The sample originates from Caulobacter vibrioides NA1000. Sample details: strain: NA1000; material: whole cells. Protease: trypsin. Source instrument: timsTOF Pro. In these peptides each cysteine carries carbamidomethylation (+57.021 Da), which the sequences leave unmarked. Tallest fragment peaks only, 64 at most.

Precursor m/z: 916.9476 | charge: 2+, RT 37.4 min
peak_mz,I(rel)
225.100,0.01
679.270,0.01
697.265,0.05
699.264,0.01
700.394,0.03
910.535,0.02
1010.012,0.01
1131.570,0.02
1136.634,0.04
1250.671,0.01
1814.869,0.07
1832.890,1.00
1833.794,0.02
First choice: SHN[+0.9840]GWNPEPLPESVLR - good
Mods: deamidation on N3
Formula: C81H121N23O26
Theoretical neutral mass: 1831.8853 Da
Precursor mass error: -2.5 ppm
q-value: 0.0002
Organism: Caulobacter vibrioides
Residues whose order the peaks leave open: S1-H2, N3-W5, P7-E8, P9-L10, P11-R16
Fragment ions:
b2 225.100
b6-H2O 679.270
b6 697.265
y6 700.394
y8 910.535
y10 1136.634
y11 1250.671
precursor 1832.890